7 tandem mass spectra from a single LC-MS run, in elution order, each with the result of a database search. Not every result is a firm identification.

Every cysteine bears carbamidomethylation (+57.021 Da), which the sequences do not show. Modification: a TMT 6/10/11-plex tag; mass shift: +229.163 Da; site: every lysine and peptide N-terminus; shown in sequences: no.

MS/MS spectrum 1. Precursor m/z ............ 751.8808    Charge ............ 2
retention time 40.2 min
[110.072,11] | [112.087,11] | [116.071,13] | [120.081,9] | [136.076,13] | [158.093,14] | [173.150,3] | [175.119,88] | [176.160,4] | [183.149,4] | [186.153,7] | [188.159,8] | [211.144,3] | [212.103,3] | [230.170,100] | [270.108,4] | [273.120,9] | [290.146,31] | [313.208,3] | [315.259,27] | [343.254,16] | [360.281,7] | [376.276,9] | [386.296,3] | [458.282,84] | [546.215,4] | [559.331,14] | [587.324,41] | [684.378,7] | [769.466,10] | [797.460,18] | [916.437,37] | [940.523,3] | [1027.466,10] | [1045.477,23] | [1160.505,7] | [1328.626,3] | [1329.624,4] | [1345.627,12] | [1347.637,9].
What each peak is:
| m/z | ion |
|---|---|
| 175.119 | y1 |
| 290.146 | y2 |
| 916.437 | y8 |
| 1045.477 | y9 |
| 1160.505 | y10 |
| 343.254 | b1 |
| 458.282 | b2 |
| 587.324 | b3 |
| 684.378 | b4 |
| 797.460 | b5 |
| 940.523 | b6 |
| 158.093 | y1-NH3 |
| 273.120 | y2-NH3 |
| 546.215 | y5-NH3 |
| 1027.466 | y9-H2O |
| 315.259 | a1 |
| 559.331 | a3 |
| 769.466 | a5 |
| 183.149 | int. PL-CO |
| 211.144 | int. PL |
| 112.087 | immonium R-NH3 |
| 230.170 | tag ion |
Leading candidate: IDEPLE[Methyl]GSEDR
Assignment confidence: probable
Other contenders: none
Modified residues: methylation on E6
Explained intensity: 82%
Backbone bonds with an ion: 8 of 10
Taxon: Mus musculus

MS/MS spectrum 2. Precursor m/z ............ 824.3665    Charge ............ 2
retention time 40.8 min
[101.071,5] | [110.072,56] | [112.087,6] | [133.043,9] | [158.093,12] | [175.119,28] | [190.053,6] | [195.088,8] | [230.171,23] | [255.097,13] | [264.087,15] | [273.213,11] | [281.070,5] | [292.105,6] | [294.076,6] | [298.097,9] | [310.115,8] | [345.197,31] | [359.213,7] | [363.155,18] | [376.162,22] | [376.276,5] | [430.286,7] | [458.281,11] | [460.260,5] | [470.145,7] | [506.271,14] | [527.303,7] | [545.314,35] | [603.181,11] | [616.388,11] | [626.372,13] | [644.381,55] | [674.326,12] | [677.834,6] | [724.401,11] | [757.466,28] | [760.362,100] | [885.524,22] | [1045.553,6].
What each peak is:
| m/z | ion |
|---|---|
| 294.076 | y2 |
| 603.181 | y5 |
| 345.197 | b1 |
| 458.281 | b2 |
| 545.314 | b3 |
| 644.381 | b4 |
| 757.466 | b5 |
| 885.524 | b6 |
| 1045.553 | b7 |
| 677.834 | b10^2 |
| 527.303 | b3-H2O |
| 626.372 | b4-H2O |
| 430.286 | a2 |
| 616.388 | a4 |
| 195.088 | int. HG |
| 298.097 | int. CH |
| 310.115 | int. HGD |
| 470.145 | int. CHGD |
| 101.071 | immonium Q |
| 110.072 | immonium H |
| 133.043 | immonium C(cam) |
| 230.171 | tag ion |
Leading candidate: DISVLQCHGDCD
Assignment confidence: secure
Other contenders: none
Modified residues: only the fixed ones
Explained intensity: 56%
Backbone bonds with an ion: 8 of 11
Taxon: Mus musculus

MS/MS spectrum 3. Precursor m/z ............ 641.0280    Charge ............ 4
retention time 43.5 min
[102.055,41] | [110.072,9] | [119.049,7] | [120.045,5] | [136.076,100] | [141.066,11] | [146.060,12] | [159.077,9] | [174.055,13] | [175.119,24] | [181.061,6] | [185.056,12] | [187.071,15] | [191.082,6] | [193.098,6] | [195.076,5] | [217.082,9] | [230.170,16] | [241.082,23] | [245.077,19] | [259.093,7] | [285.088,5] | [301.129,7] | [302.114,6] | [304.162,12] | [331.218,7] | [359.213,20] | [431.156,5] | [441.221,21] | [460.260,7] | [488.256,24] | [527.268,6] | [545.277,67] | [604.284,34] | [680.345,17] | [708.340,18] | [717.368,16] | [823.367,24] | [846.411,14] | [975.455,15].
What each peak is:
| m/z | ion |
|---|---|
| 175.119 | y1 |
| 304.162 | y2 |
| 441.221 | y3 |
| 604.284 | y4 |
| 717.368 | y5 |
| 846.411 | y6 |
| 975.455 | y7 |
| 359.213 | b1 |
| 488.256 | b2 |
| 545.277 | b3 |
| 708.340 | b4 |
| 823.367 | b5 |
| 527.268 | b3-H2O |
| 331.218 | a1 |
| 460.260 | a2 |
| 680.345 | a4 |
| 159.077 | int. EG-CO |
| 187.071 | int. EG |
| 217.082 | int. DE-CO |
| 241.082 | int. EE-H2O |
| 245.077 | int. DE |
| 259.093 | int. EE |
| 301.129 | int. YH |
| 102.055 | immonium E |
| 110.072 | immonium H |
| 136.076 | immonium Y |
| 230.170 | tag ion |
Leading candidate: EEGYDEGEEEW[Trp->Kynurenin]EEIYHER
Assignment confidence: favoured
Other contenders: none

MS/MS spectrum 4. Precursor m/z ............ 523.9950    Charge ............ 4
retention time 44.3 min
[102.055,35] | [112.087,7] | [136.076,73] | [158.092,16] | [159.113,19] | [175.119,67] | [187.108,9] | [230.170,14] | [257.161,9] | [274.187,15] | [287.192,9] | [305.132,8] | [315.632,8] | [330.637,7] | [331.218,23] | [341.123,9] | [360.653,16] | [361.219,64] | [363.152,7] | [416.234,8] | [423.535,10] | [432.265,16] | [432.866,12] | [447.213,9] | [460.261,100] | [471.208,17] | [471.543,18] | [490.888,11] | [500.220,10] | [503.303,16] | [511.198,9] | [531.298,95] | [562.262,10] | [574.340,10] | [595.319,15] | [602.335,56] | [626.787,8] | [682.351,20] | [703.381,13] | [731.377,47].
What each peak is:
| m/z | ion |
|---|---|
| 175.119 | y1 |
| 274.187 | y2 |
| 361.219 | y3 |
| 595.319 | y5 |
| 682.351 | y6 |
| 511.198 | y9^2 |
| 331.218 | b1 |
| 460.261 | b2 |
| 531.298 | b3 |
| 602.335 | b4 |
| 731.377 | b5 |
| 158.092 | y1-NH3 |
| 257.161 | y2-NH3 |
| 432.265 | a2 |
| 503.303 | a3 |
| 574.340 | a4 |
| 703.381 | a5 |
| 159.113 | int. SV-CO |
| 187.108 | int. SV |
| 102.055 | immonium E |
| 112.087 | immonium R-NH3 |
| 136.076 | immonium Y |
| 230.170 | tag ion |
Leading candidate: TEAAEIVEGEDSAYSVR, carrying a calcium ion in place of two protons (+37.947 Da) at an undetermined site
Assignment confidence: probable
Other contenders: none
Taxon: Mus musculus

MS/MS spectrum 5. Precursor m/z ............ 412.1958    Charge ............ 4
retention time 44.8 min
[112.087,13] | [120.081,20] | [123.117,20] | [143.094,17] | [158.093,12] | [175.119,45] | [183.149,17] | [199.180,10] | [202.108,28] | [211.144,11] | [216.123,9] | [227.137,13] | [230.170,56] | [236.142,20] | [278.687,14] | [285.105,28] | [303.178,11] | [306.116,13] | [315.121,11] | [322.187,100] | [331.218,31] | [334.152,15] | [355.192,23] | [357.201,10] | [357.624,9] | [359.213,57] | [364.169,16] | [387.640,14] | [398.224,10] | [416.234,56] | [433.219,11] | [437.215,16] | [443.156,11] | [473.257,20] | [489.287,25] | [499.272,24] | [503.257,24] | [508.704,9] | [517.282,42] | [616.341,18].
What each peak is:
| m/z | ion |
|---|---|
| 175.119 | y1 |
| 322.187 | y2 |
| 437.215 | y3 |
| 387.640 | y6^2 |
| 508.704 | y8^2 |
| 359.213 | b1 |
| 416.234 | b2 |
| 517.282 | b3 |
| 158.093 | y1-NH3 |
| 443.156 | y7-H2O^2 |
| 398.224 | b2-H2O |
| 499.272 | b3-H2O |
| 331.218 | a1 |
| 489.287 | a3 |
| 112.087 | immonium R-NH3 |
| 120.081 | immonium F |
| 230.170 | tag ion |
Leading candidate: EGTLIEDSPDFR with a calcium ion in place of two protons (+37.947 Da); the site is not settled
Assignment confidence: probable
Other contenders: none
Taxon: Mus musculus

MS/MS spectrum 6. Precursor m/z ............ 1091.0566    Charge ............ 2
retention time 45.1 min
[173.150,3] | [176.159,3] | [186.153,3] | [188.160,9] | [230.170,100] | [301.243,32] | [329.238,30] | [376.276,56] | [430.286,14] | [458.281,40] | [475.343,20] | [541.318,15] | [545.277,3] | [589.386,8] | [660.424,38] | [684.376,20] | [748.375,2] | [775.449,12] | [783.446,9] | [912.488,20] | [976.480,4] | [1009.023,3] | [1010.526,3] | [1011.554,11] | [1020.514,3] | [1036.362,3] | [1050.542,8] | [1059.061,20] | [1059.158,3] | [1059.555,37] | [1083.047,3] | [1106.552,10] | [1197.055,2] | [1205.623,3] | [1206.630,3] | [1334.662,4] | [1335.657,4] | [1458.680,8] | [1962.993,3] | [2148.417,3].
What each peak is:
| m/z | ion |
|---|---|
| 376.276 | y1 |
| 475.343 | y2 |
| 589.386 | y3 |
| 660.424 | y4 |
| 775.449 | y5 |
| 1106.552 | y8 |
| 1205.623 | y9 |
| 1334.662 | y10 |
| 329.238 | b1 |
| 458.281 | b2 |
| 748.375 | b4 |
| 976.480 | b6 |
| 541.318 | b3-CH4SO |
| 684.376 | b4-CH4SO |
| 783.446 | b5-CH4SO |
| 912.488 | b6-CH4SO |
| 1011.554 | b7-CH4SO |
| 301.243 | a1 |
| 430.286 | a2 |
| 230.170 | tag ion |
| 1206.630 | y9 isotope |
| 1335.657 | y10 isotope |
Leading candidate: VEM[Oxidation]E[Methyl]VEVSEDDANVK
Assignment confidence: probable
Other contenders: none
Modified residues: oxidation on M3 and methylation on E4
Explained intensity: 79%
Backbone bonds with an ion: 11 of 14
Taxon: Mus musculus

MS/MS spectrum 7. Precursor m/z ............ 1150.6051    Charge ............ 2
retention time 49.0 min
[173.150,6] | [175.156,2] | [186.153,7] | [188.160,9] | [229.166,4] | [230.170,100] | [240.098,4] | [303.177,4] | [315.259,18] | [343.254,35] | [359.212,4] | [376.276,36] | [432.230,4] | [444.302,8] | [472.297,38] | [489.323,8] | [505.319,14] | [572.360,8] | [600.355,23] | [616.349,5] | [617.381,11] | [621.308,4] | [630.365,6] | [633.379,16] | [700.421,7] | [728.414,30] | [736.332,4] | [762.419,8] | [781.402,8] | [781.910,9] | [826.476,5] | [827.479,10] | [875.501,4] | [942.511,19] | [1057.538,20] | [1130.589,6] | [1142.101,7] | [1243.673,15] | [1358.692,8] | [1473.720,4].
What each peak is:
| m/z | ion |
|---|---|
| 376.276 | y1 |
| 505.319 | y2 |
| 633.379 | y3 |
| 762.419 | y4 |
| 875.501 | y5 |
| 1130.589 | y8 |
| 1243.673 | y9 |
| 1358.692 | y10 |
| 1473.720 | y11 |
| 343.254 | b1 |
| 472.297 | b2 |
| 600.355 | b3 |
| 728.414 | b4 |
| 827.479 | b5 |
| 942.511 | b6 |
| 1057.538 | b7 |
| 616.349 | y3-NH3 |
| 315.259 | a1 |
| 444.302 | a2 |
| 572.360 | a3 |
| 700.421 | a4 |
| 1142.101 | precursor-NH3^2 |
| 230.170 | tag ion |
Leading candidate: LEQQVDDLEGS[Dehydrated]LEQEK
Assignment confidence: favoured
Other contenders: LEQQVDDLE[Dehydrated]GSLEQEK (outside chance)
Positional isomers that this scan does not fully resolve.

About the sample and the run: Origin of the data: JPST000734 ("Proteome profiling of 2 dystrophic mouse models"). The sample is from Mus musculus. Sample conditions: strain: C57BL/6 background; material: tibialis anterior muscle; health: mixed: healthy and Duchenne muscular dystrophy models; multiplexed genotypes: wild type, mdx, mdx52 (3 mice each); fraction: IEF fraction 08. Enzyme used for proteolysis: trypsin. For these measurements the instrument was Q Exactive and fragmentation was done by HCD.